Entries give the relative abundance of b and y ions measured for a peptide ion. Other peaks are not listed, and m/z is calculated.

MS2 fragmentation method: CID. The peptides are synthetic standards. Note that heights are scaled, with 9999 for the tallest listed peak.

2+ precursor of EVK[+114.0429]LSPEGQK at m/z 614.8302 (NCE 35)
229.118 ... 100 "b2"
275.171 ... 100 "y2"
332.193 ... 1100 "y3"
461.235 ... 200 "y4"
471.256 ... 2700 "b3"
477.748 ... 100 "b8++"
500.775 ... 8998 "y8++"
541.777 ... 200 "b9++"
550.309 ... 700 "y9++"
558.288 ... 6000 "y5"
584.340 ... 1300 "b4"
645.320 ... 9999 "y6"
671.372 ... 400 "b5"
758.404 ... 7001 "y7"
768.425 ... 100 "b6"
897.468 ... 200 "b7"
1000.542 ... 700 "y8"
1082.548 ... 500 "b9"

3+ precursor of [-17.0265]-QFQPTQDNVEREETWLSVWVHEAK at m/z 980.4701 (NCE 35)
347.193 ... 300 "y3"
385.203 ... 200 "y6++"
387.166 ... 1800 "b3"
434.737 ... 200 "y7++"
478.253 ... 500 "y8++"
484.219 ... 1600 "b4"
534.795 ... 900 "y9++"
583.320 ... 1800 "y5"
585.267 ... 600 "b5"
627.835 ... 700 "y10++"
663.807 ... 400 "b11++"
678.359 ... 600 "y11++"
713.325 ... 300 "b6"
728.329 ... 600 "b12++"
742.880 ... 600 "y12++"
769.399 ... 5297 "y6"
792.850 ... 300 "b13++"
807.402 ... 500 "y13++"
828.352 ... 400 "b7"
843.374 ... 2199 "b14++"
868.468 ... 3000 "y7"
885.452 ... 1800 "y14++"
936.413 ... 1100 "b15++"
942.395 ... 300 "b8"
949.973 ... 1899 "y15++"
955.500 ... 9999 "y8"
992.955 ... 300 "b16++"
999.508 ... 500 "y16++"
1036.471 ... 300 "b17++"
1041.464 ... 1500 "b9"
1056.529 ... 3701 "y17++"
1068.584 ... 3601 "y9"
1086.006 ... 100 "b18++"
1114.043 ... 1400 "y18++"
1170.506 ... 1000 "b10"
1178.072 ... 700 "y19++"
1179.045 ... 1899 "b19++"
1228.579 ... 1100 "b20++"
1254.663 ... 1899 "y10"
1277.122 ... 9701 "y21++"
1297.109 ... 700 "b21++"
1326.607 ... 900 "b11"
1341.151 ... 200 "y22++"
1355.711 ... 1300 "y11"
1361.630 ... 3100 "b22++"
1397.149 ... 1999 "b23++"
1455.650 ... 700 "b12"
1484.753 ... 200 "y12"
1584.693 ... 1600 "b13"
1613.796 ... 100 "y13"
1685.740 ... 1800 "b14"
1871.819 ... 400 "b15"
1984.904 ... 200 "b16"

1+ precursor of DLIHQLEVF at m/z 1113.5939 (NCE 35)
479.261 ... 600 "b4"
607.320 ... 2600 "b5"
720.404 ... 2700 "b6"
772.399 ... 1000 "y6"
849.446 ... 5800 "b7"
885.483 ... 200 "y7"
948.515 ... 9999 "b8"
998.567 ... 100 "y8"

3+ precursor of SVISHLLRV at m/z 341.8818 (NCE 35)
187.108 ... 1100 "b2"
319.211 ... 200 "y5++"
362.727 ... 400 "y6++"
419.269 ... 9999 "y7++"

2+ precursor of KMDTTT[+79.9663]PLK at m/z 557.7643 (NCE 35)
260.143 ... 1300 "b2"
357.250 ... 9999 "y3"
370.683 ... 300 "y6++"
375.170 ... 1999 "b3"
428.170 ... 400 "b7++"
476.217 ... 600 "b4"
484.712 ... 500 "b8++"
493.717 ... 600 "y8++"
538.264 ... 1100 "y4"
577.265 ... 500 "b5"
639.311 ... 600 "y5"
740.359 ... 3100 "y6"
758.279 ... 900 "b6"
855.386 ... 5097 "y7"
968.416 ... 2800 "b8"
986.426 ... 9301 "y8"

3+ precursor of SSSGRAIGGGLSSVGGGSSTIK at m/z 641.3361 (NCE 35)
260.197 ... 100 "y2"
361.245 ... 300 "y3"
403.224 ... 200 "y9++"
415.709 ... 200 "b10++"
446.740 ... 100 "y10++"
448.277 ... 600 "y4"
472.251 ... 800 "b11++"
490.256 ... 500 "y11++"
515.767 ... 600 "b12++"
535.309 ... 400 "y5"
546.263 ... 200 "b6"
559.283 ... 700 "b13++"
575.309 ... 100 "y13++"
592.330 ... 1100 "y6"
603.820 ... 300 "y14++"
608.818 ... 3501 "b14++"
632.331 ... 700 "y15++"
649.352 ... 1899 "y7"
659.347 ... 400 "b7"
665.839 ... 900 "b16++"
688.873 ... 400 "y16++"
694.350 ... 700 "b17++"
706.373 ... 9999 "y8"
716.369 ... 300 "b8"
724.391 ... 100 "y17++"
737.866 ... 1300 "b18++"
773.390 ... 300 "b9"
781.382 ... 800 "b19++"
805.441 ... 1100 "y9"
830.411 ... 300 "b10"
831.906 ... 500 "b20++"
874.469 ... 400 "y20++"
888.448 ... 1899 "b21++"
892.473 ... 900 "y10"
943.496 ... 600 "b11"
979.505 ... 600 "y11"
1030.528 ... 200 "b12"

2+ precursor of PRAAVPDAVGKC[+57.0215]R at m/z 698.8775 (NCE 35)
254.161 ... 804 "b2"
325.198 ... 230 "b3"
335.150 ... 230 "y2"
396.235 ... 345 "b4"
451.729 ... 115 "y8++"
463.245 ... 115 "y3"
467.759 ... 920 "b10++"
495.304 ... 1494 "b5"
520.266 ... 460 "y4"
572.301 ... 115 "y11++"
592.357 ... 690 "b6"
611.822 ... 460 "b12++"
619.334 ... 345 "y5"
650.351 ... 2413 "y12++"
690.372 ... 9999 "y6"
707.383 ... 5864 "b7"
778.421 ... 345 "b8"
805.398 ... 230 "y7"
877.489 ... 690 "b9"
902.451 ... 3562 "y8"
934.510 ... 460 "b10"
1001.520 ... 690 "y9"
1062.605 ... 575 "b11"
1072.557 ... 804 "y10"
1143.594 ... 2413 "y11"
1222.636 ... 460 "b12"

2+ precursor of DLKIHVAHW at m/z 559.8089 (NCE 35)
205.097 ... 3501 "y1"
229.118 ... 1700 "b2"
256.634 ... 200 "y4++"
304.182 ... 400 "b5++"
325.164 ... 300 "y5++"
342.156 ... 1999 "y2"
353.716 ... 300 "b6++"
357.213 ... 700 "b3"
381.706 ... 2700 "y6++"
389.235 ... 400 "b7++"
413.193 ... 1500 "y3"
445.753 ... 4599 "y7++"
457.764 ... 9999 "b8++"
470.297 ... 3000 "b4"
502.295 ... 8500 "y8++"
512.262 ... 1600 "y4"
607.356 ... 1200 "b5"
649.320 ... 4299 "y5"
706.425 ... 1400 "b6"
762.405 ... 3401 "y6"
777.462 ... 1800 "b7"
890.500 ... 1800 "y7"
914.521 ... 3501 "b8"

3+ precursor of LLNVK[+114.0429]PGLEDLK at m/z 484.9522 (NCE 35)
227.175 ... 1999 "b2"
260.197 ... 2300 "y2"
341.218 ... 3601 "b3"
375.224 ... 100 "y3"
386.216 ... 5297 "y7++"
390.242 ... 200 "b6++"
418.753 ... 200 "b7++"
440.287 ... 1700 "b4"
475.295 ... 200 "b8++"
504.266 ... 500 "y4"
507.285 ... 1899 "y8++"
556.819 ... 1899 "y9++"
597.330 ... 3300 "b10++"
613.841 ... 9999 "y10++"
617.350 ... 300 "y5"
670.383 ... 1600 "y11++"
674.372 ... 700 "y6"
682.425 ... 2900 "b5"
771.425 ... 7499 "y7"
1013.563 ... 200 "y8"

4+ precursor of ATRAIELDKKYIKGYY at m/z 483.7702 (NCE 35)
165.100 ... 300 "b3++"
173.092 ... 200 "b2"
182.081 ... 600 "y1"
257.161 ... 200 "b5++"
312.173 ... 200 "y7+++"
322.176 ... 300 "y5++"
329.193 ... 200 "b3"
333.526 ... 300 "b9+++"
354.871 ... 2099 "y8+++"
400.230 ... 500 "b4"
402.166 ... 100 "y3"
403.708 ... 600 "y6++"
430.579 ... 1200 "b11+++"
435.738 ... 400 "b8++"
467.755 ... 200 "y7++"
468.273 ... 1600 "b12+++"
473.922 ... 300 "y11+++"
511.617 ... 900 "y12+++"
513.314 ... 1100 "b5"
530.261 ... 700 "y4"
531.803 ... 1700 "y8++"
563.833 ... 2099 "b10++"
584.333 ... 8598 "b15+++"
587.330 ... 9999 "y14+++"
589.316 ... 1899 "y9++"
621.012 ... 5097 "y15+++"
642.357 ... 1400 "b6"
643.345 ... 900 "y5"
645.364 ... 2400 "b11++"
701.906 ... 1500 "b12++"
710.380 ... 3999 "y11++"
755.441 ... 200 "b7"
765.954 ... 300 "b13++"
766.922 ... 200 "y12++"
806.408 ... 400 "y6"
870.468 ... 900 "b8"
934.503 ... 200 "y7"